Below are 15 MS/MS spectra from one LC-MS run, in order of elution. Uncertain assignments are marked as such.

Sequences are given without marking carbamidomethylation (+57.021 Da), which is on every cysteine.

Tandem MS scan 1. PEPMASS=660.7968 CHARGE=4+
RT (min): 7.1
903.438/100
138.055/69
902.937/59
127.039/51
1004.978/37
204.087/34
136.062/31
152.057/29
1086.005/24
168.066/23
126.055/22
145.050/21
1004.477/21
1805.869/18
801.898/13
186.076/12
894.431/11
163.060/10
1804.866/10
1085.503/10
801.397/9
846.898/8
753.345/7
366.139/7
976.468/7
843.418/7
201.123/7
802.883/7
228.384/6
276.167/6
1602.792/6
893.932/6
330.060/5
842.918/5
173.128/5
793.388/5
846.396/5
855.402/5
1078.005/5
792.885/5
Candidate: no confident match

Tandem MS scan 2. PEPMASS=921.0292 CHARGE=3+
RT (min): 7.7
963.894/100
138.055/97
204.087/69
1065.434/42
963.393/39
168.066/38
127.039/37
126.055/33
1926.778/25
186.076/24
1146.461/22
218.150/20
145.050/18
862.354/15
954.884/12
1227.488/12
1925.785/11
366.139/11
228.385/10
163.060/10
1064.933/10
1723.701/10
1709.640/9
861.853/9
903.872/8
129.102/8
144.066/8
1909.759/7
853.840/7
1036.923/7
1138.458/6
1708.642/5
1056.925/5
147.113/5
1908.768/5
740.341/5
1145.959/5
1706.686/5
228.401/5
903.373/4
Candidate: unidentified

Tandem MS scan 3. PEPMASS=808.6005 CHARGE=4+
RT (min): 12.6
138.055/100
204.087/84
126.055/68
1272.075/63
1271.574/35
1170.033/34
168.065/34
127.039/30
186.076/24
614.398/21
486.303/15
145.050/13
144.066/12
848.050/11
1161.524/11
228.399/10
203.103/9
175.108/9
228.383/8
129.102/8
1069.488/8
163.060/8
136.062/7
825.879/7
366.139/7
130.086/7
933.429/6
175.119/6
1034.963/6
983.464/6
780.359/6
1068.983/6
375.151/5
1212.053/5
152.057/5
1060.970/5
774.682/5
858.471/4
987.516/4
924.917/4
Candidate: TTGDVTN(HexNAc2Hex3)GSCACKEEDKPITR (90%)
Cleavages seen: 9 of 20
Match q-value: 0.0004
Annotation:
  138.055 HexNAc fragment
  204.087 HexNAc
  1272.075 Y1++ iso1
  1271.574 Y1++
  1170.033 Y0++
  168.065 HexNAc-2H2O
  186.076 HexNAc-H2O
  614.398 y5
  486.303 y4
  144.066 HexNAc fragment
  848.050 Y1+++
  203.103 b2
  175.108 a2
  1069.488 y19++ iso1
  825.879 y14++
  366.139 HexHexNAc
  933.429 y16++
  175.119 y1
  780.359 Y0+++
  1068.983 y19++
  375.151 b4
  858.471 y7
  987.516 y8
  924.917 y16-NH3++

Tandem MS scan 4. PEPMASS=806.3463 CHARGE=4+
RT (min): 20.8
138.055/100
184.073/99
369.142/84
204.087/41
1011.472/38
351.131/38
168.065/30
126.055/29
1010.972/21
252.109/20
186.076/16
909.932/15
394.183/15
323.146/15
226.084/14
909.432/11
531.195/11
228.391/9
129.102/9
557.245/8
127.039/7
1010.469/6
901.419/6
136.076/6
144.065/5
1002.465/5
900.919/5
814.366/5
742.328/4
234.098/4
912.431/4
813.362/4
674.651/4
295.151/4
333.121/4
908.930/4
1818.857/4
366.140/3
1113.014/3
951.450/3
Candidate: GGHAAYGQAVNYHMVNK with an N-glycan of about 1404 Da, composition not settled, taking the precursor as the M+2 isotope peak (90%)
Annotation:
  138.055 HexNAc fragment
  204.087 HexNAc
  168.065 HexNAc-2H2O
  252.109 b3
  186.076 HexNAc-H2O
  394.183 b5
  323.146 b4
  129.102 y1-H2O
  557.245 b6
  1010.469 Y1++
  136.076 immonium Y
  144.065 HexNAc fragment
  814.366 b9 iso1
  742.328 b8
  234.098 b3-H2O
  912.431 b10
  813.362 b9
  295.151 a4
  908.930 Y0++
  366.140 HexHexNAc

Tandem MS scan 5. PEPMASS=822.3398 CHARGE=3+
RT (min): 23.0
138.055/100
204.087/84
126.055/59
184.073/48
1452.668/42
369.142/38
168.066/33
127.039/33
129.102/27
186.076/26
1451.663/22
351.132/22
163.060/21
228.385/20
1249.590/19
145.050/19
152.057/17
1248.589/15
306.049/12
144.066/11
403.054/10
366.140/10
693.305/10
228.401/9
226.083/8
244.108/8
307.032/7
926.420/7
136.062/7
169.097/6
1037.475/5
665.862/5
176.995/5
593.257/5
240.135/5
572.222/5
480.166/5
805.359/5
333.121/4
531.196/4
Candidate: GWVN(HexNAc2Hex5)VTSNDEK (90%)
Cleavages seen: 2 of 10
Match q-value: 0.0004
Annotation:
  138.055 HexNAc fragment
  204.087 HexNAc
  168.066 HexNAc-2H2O
  129.102 y1-H2O
  186.076 HexNAc-H2O
  1451.663 Y1
  1249.590 Y0 iso1
  1248.589 Y0
  144.066 HexNAc fragment
  366.140 HexHexNAc
  693.305 y6
  244.108 b2

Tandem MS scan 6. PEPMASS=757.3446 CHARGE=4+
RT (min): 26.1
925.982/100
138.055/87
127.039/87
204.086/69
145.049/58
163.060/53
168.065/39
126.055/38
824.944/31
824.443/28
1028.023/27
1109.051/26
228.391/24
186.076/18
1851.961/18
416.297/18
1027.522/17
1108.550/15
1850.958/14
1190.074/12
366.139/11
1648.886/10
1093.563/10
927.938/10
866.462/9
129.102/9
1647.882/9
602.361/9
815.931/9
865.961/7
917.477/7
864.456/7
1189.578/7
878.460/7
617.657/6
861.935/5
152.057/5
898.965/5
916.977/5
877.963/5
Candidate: KAAAN(HexNAc2Hex6)VTQFDADLRK (90%)
Cleavages seen: 4 of 14
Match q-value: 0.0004
Annotation:
  925.982 Y1++
  138.055 HexNAc fragment
  204.086 HexNAc
  168.065 HexNAc-2H2O
  824.944 Y0++ iso1
  824.443 Y0++
  1028.023 Y2++ iso1
  1109.051 Y3++ iso1
  186.076 HexNAc-H2O
  1851.961 Y1 iso1
  416.297 y3
  1027.522 Y2++
  1108.550 Y3++
  1850.958 Y1
  1190.074 Y4++ iso1
  366.139 HexHexNAc
  1648.886 Y0 iso1
  1093.563 y9
  129.102 y1-H2O
  1647.882 Y0
  602.361 y5
  864.456 y7
  1189.578 Y4++
  617.657 Y1+++

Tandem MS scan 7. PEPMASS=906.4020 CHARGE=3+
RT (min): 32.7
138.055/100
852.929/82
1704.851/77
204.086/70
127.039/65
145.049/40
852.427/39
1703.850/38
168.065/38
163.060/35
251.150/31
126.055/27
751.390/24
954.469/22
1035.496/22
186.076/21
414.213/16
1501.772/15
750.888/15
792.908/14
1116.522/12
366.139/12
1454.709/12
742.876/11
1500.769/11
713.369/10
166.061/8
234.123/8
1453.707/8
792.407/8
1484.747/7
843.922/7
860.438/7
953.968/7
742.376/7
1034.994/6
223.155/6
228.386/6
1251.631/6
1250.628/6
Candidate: LHYLN(HexNAc2Hex5)FSHNSIR (90%)
Cleavages seen: 4 of 11
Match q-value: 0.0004
Annotation:
  138.055 HexNAc fragment
  1704.851 Y1 iso1
  204.086 HexNAc
  852.427 Y1++
  1703.850 Y1
  168.065 HexNAc-2H2O
  251.150 b2
  751.390 Y0++ iso1
  186.076 HexNAc-H2O
  414.213 b3
  1501.772 Y0 iso1
  750.888 Y0++
  366.139 HexHexNAc
  1500.769 Y0
  713.369 y6
  860.438 y7
  953.968 Y2++
  1034.994 Y3++
  223.155 a2
  1251.631 y10 iso1
  1250.628 y10

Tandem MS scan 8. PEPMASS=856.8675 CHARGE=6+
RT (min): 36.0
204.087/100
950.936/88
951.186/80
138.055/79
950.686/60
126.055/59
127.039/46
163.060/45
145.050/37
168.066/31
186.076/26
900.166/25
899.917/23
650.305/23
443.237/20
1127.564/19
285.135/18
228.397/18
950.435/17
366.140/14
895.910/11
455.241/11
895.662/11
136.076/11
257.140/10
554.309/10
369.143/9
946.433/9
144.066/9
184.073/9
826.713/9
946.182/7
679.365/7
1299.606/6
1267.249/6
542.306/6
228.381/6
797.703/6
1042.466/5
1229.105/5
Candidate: no peptide assigned

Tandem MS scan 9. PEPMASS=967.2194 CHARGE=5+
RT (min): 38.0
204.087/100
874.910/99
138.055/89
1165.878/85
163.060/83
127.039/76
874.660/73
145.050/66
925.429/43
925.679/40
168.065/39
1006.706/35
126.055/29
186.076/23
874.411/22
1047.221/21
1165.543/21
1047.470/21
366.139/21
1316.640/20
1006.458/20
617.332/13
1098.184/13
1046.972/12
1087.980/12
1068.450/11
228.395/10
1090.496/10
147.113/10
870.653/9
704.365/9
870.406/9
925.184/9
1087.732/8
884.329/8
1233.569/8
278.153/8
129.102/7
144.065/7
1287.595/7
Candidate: GANHCEQSIALADGKNATHPDESLASPELMK and an N-glycan of composition HexNAc2Hex7 (+1540.529 Da), position not fixed by the fragments (90%)
Annotation:
  204.087 HexNAc
  874.910 Y1++++ iso2
  138.055 HexNAc fragment
  874.660 Y1++++ iso1
  168.065 HexNAc-2H2O
  186.076 HexNAc-H2O
  874.411 Y1++++
  1165.543 Y1+++
  366.139 HexHexNAc
  1316.640 y12
  617.332 y5
  1068.450 b10
  147.113 y1
  704.365 y6
  925.184 Y2++++
  884.329 b8
  278.153 y2
  129.102 y1-H2O
  144.065 HexNAc fragment

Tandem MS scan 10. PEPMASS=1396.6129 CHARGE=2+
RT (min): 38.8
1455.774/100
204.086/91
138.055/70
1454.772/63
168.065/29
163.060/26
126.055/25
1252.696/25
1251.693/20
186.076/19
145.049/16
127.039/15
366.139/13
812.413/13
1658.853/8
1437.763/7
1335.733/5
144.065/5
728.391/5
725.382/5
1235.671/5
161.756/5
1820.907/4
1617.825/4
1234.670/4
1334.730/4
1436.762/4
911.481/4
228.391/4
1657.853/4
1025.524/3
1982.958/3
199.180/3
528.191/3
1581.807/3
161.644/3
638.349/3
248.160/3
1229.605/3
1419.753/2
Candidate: LLN(HexNAc2Hex7)VSSNYLTK (90%)
Cleavages seen: 7 of 10
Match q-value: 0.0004
Annotation:
  1455.774 Y1 iso1
  204.086 HexNAc
  138.055 HexNAc fragment
  1454.772 Y1
  168.065 HexNAc-2H2O
  1252.696 Y0 iso1
  1251.693 Y0
  186.076 HexNAc-H2O
  366.139 HexHexNAc
  812.413 y7
  144.065 HexNAc fragment
  728.391 b7
  725.382 y6
  911.481 y8
  1657.853 Y2
  1025.524 y9
  199.180 a2
  528.191 Hex2HexNAc
  638.349 y5
  248.160 y2

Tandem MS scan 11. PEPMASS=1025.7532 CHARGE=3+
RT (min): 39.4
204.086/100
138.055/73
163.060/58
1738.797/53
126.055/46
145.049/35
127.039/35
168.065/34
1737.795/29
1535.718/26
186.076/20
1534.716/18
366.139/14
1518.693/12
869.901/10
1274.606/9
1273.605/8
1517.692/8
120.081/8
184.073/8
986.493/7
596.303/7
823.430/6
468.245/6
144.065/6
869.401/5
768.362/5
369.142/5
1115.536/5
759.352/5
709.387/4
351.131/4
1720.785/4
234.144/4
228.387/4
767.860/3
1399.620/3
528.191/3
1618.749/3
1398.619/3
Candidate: FN(HexNAc2Hex7)GTEYNIQSFSK (90%)
Cleavages seen: 8 of 12
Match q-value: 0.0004
Annotation:
  204.086 HexNAc
  138.055 HexNAc fragment
  1738.797 Y1 iso1
  168.065 HexNAc-2H2O
  1737.795 Y1
  1535.718 Y0 iso1
  186.076 HexNAc-H2O
  1534.716 Y0
  366.139 HexHexNAc
  869.901 Y1++ iso1
  1274.606 y11 iso1
  1273.605 y11
  120.081 immonium F
  986.493 y8
  596.303 y5
  823.430 y7
  468.245 y4
  144.065 HexNAc fragment
  869.401 Y1++
  768.362 Y0++ iso1
  1115.536 y9
  709.387 y6
  234.144 y2
  767.860 Y0++
  528.191 Hex2HexNAc

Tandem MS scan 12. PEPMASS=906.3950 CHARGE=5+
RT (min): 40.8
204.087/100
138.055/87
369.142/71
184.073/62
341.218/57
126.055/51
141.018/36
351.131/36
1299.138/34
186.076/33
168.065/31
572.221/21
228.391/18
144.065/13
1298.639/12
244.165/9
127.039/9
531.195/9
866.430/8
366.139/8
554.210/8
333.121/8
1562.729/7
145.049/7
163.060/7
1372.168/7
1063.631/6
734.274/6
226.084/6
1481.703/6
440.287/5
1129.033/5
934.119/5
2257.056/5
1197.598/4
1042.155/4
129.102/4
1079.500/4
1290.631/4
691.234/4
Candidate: not identified

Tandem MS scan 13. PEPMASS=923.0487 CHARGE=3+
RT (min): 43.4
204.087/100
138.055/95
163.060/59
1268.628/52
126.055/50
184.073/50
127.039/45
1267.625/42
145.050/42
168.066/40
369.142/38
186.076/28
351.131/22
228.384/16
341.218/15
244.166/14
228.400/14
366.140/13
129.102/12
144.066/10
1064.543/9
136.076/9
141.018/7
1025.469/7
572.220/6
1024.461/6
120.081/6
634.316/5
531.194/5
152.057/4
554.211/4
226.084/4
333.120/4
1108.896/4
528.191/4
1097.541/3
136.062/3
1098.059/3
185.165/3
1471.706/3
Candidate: unidentified

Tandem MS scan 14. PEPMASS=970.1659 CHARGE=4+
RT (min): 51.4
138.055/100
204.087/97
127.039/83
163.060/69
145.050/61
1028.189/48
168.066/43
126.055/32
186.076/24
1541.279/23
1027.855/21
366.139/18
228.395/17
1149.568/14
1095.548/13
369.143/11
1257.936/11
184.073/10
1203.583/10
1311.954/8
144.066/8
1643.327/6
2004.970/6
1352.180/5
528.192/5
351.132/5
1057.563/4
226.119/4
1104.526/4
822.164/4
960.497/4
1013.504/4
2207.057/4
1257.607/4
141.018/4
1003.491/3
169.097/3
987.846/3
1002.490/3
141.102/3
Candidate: unassigned

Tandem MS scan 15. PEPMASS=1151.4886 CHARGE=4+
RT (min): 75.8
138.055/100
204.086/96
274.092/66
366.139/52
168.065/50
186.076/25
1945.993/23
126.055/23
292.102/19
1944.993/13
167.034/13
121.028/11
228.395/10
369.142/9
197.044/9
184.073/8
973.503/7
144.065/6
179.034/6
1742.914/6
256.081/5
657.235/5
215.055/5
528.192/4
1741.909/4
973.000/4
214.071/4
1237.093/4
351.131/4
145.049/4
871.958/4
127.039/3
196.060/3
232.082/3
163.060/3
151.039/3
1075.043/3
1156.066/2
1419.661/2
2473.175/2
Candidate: no reliable match

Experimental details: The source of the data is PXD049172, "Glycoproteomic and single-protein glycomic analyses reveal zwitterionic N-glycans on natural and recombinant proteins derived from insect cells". The study covers Spodoptera frugiperda and Trichoplusia ni. Sample conditions: strain: Sf9; material: whole cell lysate; medium: IPL-41 medium without additives; time: 4 days; extract: tryptic glycopeptides, IP-HILIC enriched; fraction: IP-HILIC fraction 35. Cleavage enzyme: trypsin. Run on Orbitrap Exploris 480.